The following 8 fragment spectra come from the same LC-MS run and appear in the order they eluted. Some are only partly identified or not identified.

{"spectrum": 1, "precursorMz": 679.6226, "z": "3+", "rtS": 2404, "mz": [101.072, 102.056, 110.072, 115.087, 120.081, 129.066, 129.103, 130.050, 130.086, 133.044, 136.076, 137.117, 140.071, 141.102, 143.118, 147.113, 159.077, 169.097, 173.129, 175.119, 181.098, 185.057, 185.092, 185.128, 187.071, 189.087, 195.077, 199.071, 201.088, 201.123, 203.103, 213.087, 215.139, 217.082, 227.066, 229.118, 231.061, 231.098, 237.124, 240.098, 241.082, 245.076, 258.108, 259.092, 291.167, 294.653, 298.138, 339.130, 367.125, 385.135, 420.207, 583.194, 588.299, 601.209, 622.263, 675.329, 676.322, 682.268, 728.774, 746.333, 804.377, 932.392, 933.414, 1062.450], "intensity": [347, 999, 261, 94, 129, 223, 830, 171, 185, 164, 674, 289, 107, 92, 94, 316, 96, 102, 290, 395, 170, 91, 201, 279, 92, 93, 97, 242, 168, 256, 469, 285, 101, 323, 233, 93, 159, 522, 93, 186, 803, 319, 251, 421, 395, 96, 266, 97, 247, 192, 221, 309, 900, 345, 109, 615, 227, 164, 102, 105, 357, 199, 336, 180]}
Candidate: EN(deam)GTDTVQEEEESPAEGSK
Confidence: firm, 99%
Next best: nothing close
Peak annotations: imm Q = 101.072, a1 = 102.056, y1-H2O = 129.103, y1-NH3 = 130.086, y1 = 147.113, a2 = 217.082, b2-H2O = 227.066, y5-H2O 2+ = 237.124, int AEG-H2O = 240.098, b2 = 245.076, int AEG = 258.108, y3 = 291.167, y6 2+ = 294.653, int PAE = 298.138, b4-H2O = 385.135, y4 = 420.207, y6 = 588.299, b6-H2O = 601.209, y7 = 675.329, y8 = 804.377, y9 = 933.414, y10 = 1062.450

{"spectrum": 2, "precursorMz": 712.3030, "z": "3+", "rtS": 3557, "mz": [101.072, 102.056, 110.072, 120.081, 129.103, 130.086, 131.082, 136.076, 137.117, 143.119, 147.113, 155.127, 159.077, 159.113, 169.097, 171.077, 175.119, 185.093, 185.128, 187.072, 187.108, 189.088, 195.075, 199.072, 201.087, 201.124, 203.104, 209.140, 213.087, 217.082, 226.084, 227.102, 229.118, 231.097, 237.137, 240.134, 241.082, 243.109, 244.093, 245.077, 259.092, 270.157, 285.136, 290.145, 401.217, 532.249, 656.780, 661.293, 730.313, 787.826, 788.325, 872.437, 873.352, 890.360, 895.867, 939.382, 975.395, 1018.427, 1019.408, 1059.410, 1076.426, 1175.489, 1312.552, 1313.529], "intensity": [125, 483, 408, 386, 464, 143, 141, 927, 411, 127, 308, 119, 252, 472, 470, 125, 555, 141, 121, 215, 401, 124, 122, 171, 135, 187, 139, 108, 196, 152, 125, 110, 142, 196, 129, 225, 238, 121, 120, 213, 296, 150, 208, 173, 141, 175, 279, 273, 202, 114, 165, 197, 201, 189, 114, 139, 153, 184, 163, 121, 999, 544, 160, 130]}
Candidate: VSASSEN(deam)FHVGENDENQDR
Confidence: firm, 99%
Next best: nothing close
Peak annotations: imm Q = 101.072, imm E = 102.056, imm H = 110.072, imm F = 120.081, int SA-CO = 131.082, int SA = 159.077, a2 = 159.113, b2-H2O = 169.097, y1 = 175.119, int GE = 187.072, b2 = 187.108, int SE-CO = 189.088, int SE-H2O = 199.072, int HV-CO = 209.140, int SE = 217.082, int EN-H2O = 226.084, int HV = 237.137, b3-H2O = 240.134, int NQ = 243.109, int EN = 244.093, int EN(deam) = 245.077, int FH = 285.136, y2 = 290.145, y4 = 532.249, y11 2+ = 656.780, y5 = 661.293, y12 2+ = 730.313, y13 2+ = 787.826, y13 2+ iso1 = 788.325, y7 = 890.360, y15 2+ = 895.867, y16 2+ = 939.382, y18 2+ = 1018.427, y8 = 1019.408, y9-NH3 = 1059.410, y9 = 1076.426, y10 = 1175.489, y11 = 1312.552

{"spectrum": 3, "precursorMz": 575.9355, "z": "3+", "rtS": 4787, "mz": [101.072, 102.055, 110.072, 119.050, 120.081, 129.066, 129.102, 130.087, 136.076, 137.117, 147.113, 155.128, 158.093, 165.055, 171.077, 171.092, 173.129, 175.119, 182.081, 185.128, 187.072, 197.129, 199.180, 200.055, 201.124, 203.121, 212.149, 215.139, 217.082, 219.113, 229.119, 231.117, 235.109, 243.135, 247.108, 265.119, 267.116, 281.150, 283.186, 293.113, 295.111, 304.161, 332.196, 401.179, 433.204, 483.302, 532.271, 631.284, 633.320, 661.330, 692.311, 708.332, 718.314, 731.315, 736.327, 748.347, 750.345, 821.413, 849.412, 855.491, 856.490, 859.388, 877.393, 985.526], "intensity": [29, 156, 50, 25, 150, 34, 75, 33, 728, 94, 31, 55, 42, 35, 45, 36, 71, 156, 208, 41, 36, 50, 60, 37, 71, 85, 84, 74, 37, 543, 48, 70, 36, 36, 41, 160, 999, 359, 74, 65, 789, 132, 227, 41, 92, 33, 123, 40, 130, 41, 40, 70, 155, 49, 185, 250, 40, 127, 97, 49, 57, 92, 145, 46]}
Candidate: ERDFTSLEN(deam)TVEER
Confidence: firm, 99%
Next best: nothing close
Peak annotations: a1 = 102.055, imm F = 120.081, y1-NH3 = 158.093, y1 = 175.119, y2 = 304.161, b3 = 401.179, y3 = 433.204, y4 = 532.271, b5-H2O = 631.284, y5 = 633.320, a6 = 708.332, b6-H2O = 718.314, y6-NH3 = 731.315, b6 = 736.327, y6 = 748.347, a7 = 821.413, b7 = 849.412, y7-H2O = 859.388, y7 = 877.393

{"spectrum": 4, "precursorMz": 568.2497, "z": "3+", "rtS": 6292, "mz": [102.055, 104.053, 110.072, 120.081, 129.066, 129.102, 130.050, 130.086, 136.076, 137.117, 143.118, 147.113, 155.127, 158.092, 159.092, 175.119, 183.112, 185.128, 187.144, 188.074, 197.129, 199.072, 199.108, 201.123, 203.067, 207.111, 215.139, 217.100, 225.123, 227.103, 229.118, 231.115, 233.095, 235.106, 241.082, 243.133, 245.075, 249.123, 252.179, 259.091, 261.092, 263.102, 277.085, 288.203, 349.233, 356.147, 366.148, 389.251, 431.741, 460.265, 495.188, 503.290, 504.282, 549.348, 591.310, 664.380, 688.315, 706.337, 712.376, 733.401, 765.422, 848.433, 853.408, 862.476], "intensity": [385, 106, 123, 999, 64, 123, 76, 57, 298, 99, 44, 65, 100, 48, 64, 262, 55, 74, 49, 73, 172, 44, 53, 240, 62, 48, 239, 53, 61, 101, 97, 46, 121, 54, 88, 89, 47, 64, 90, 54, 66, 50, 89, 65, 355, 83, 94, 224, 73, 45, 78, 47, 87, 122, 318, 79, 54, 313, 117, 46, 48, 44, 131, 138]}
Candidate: FAM(ox)EPEEFDSDTLR
Confidence: firm, 99%
Next best: nothing close
Peak annotations: imm E = 102.055, imm M = 104.053, imm F = 120.081, y1-NH3 = 158.092, y1 = 175.119, y2 = 288.203, int EPE = 356.147, b3 = 366.148, y3 = 389.251, b4 = 495.188, y4 = 504.282, y5 = 591.310, y6 = 706.337, y7 = 853.408

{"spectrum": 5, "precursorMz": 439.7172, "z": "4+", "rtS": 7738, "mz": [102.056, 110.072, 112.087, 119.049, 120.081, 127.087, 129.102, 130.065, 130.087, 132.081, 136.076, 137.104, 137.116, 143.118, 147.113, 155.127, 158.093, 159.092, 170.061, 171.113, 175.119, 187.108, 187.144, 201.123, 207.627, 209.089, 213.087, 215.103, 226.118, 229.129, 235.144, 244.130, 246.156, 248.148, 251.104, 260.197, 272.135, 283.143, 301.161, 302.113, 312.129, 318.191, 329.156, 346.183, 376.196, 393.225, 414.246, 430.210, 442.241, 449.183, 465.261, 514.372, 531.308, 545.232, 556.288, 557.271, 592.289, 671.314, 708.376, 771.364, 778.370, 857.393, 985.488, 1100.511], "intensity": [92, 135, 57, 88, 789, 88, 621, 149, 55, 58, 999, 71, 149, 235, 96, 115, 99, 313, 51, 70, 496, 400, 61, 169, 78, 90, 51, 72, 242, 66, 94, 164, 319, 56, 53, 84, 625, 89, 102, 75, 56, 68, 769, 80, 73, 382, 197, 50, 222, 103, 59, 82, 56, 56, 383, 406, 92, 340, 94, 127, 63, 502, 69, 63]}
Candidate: RN(deam)GIDVDKWDYFAR
Confidence: firm, 99%
Next best: nothing close
Peak annotations: imm R-NH3 = 112.087, imm F = 120.081, imm Y = 136.076, int GI-CO = 143.118, y1-NH3 = 158.093, imm W = 159.092, int GI = 171.113, y1 = 175.119, int DV-CO = 187.108, int DV = 215.103, y2-NH3 = 229.129, int DK = 244.130, y2 = 246.156, b2 = 272.135, a3 = 301.161, int WD = 302.113, b3-NH3 = 312.129, b3 = 329.156, y3-NH3 = 376.196, y3 = 393.225, a4 = 414.246, int DKW = 430.210, b4 = 442.241, int DKWD = 545.232, y4 = 556.288, b5 = 557.271, y5 = 671.314, b7 = 771.364, y6 = 857.393, y7 = 985.488, y8 = 1100.511

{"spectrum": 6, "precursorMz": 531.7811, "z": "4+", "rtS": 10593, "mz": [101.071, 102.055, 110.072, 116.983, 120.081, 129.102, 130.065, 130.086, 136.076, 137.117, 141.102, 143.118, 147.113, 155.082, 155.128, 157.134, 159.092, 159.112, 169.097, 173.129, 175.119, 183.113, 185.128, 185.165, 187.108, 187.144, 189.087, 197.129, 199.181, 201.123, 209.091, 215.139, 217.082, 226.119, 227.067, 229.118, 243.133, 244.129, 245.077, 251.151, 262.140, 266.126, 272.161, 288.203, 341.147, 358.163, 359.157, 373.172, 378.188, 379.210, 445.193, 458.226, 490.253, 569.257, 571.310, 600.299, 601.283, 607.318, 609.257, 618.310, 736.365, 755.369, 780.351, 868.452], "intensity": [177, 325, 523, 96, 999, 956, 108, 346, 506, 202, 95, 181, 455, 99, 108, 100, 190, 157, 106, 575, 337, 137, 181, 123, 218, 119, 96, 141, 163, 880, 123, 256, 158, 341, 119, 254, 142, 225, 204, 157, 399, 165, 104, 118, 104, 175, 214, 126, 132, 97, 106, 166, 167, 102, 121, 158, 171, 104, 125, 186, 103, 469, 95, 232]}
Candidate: VDKDLQSLEDILHQVEN(deam)K
Confidence: good, 90%
Next best: nothing close
Peak annotations: imm Q = 101.071, imm E = 102.055, imm H = 110.072, y1-H2O = 129.102, y1-NH3 = 130.086, y1 = 147.113, a2 = 187.108, y2-H2O = 244.129, y2 = 262.140, int LED = 358.163, int DKD = 359.157, y3-H2O = 373.172, y6 2+ = 378.188, int LHQ = 379.210, int SLED = 445.193, b4 = 458.226, y4 = 490.253, b5 = 571.310, y5-H2O = 600.299, y5-NH3 = 601.283, y5 = 618.310, y6 = 755.369, y7 = 868.452

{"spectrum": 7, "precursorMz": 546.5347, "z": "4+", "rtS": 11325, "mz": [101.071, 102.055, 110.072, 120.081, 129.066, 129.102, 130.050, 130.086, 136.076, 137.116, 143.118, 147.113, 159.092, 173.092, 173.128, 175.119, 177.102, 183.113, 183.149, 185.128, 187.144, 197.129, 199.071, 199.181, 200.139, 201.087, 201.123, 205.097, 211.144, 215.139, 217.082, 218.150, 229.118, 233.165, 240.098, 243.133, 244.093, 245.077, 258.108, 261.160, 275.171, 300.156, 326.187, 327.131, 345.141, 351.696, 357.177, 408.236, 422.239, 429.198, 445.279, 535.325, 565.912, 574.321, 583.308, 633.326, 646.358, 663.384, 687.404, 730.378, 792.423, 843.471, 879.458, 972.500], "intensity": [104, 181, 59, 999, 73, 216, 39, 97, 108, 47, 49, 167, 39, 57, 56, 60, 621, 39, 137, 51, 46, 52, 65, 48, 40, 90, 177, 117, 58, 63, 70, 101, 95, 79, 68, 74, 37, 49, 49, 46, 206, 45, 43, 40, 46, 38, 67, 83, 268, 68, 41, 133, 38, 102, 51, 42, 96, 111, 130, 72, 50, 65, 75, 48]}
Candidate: GFPIKEDFLEQSEQLFGAK
Confidence: firm, 99%
Next best: nothing close
Peak annotations: imm Q = 101.071, imm E = 102.055, imm F = 120.081, int GA = 129.066, y1-H2O = 129.102, y1-NH3 = 130.086, y1 = 147.113, a2 = 177.102, int PI-CO = 183.149, int SE-H2O = 199.071, y2-H2O = 200.139, y2-NH3 = 201.123, b2 = 205.097, int PI = 211.144, int LE-CO = 215.139, int SE = 217.082, y2 = 218.150, int FL-CO = 233.165, int EQ-H2O = 240.098, int LE = 243.133, int ED = 245.077, int EQ = 258.108, int FL = 261.160, y3 = 275.171, int EQS-H2O = 327.131, int EQS = 345.141, y4 = 422.239, y5 = 535.325, int PIKED = 583.308, y6-NH3 = 646.358, y6 = 663.384, int PIKEDF = 730.378, y7 = 792.423, y8 = 879.458

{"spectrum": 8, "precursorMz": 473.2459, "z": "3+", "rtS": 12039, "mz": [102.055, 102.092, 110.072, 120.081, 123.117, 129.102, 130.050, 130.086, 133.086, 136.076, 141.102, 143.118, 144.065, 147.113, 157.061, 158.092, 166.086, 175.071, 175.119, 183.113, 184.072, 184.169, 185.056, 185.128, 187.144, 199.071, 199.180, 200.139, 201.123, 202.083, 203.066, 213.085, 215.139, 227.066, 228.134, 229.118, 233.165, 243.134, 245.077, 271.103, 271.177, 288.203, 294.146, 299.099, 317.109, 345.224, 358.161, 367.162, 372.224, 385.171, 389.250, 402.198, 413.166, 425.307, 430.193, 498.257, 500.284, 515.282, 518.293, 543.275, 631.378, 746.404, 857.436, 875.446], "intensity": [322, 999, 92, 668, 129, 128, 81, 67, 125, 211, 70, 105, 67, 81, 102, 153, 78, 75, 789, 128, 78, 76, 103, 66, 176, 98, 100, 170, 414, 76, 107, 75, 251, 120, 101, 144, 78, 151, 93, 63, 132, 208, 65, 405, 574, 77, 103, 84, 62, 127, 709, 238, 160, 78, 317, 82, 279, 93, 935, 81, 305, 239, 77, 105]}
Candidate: NSN(deam)ILEDLETLR
Confidence: tentative, 60%
Next best: N(deam)SNILEDLETLR (tentative, 40%)
Localization is not certain.
Peak annotations (first sequence): imm E = 102.055, y1-NH3 = 158.092, int SN(deam)-CO = 175.071, y1 = 175.119, b2-H2O = 184.072, b2-NH3 = 185.056, int TL-CO = 187.144, int N(deam)I-CO = 201.123, b2 = 202.083, int SN(deam) = 203.066, int TL = 215.139, int ED-H2O = 227.066, int N(deam)I = 229.118, int LE = 243.134, int ED = 245.077, y2-NH3 = 271.177, y2 = 288.203, b3-H2O = 299.099, b3 = 317.109, int LED = 358.161, y3-NH3 = 372.224, y3 = 389.250, a4 = 402.198, b4-NH3 = 413.166, b4 = 430.193, y4-H2O = 500.284, a5 = 515.282, y4 = 518.293, b5 = 543.275, y5 = 631.378, y6 = 746.404, y7-H2O = 857.436, y7 = 875.446

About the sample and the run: Sample from Homo sapiens. Experimental condition: material: breast tumour tissue (FFPE) spiked with super-SILAC mix. Digestion was done with trypsin. Acquired with HCD fragmentation.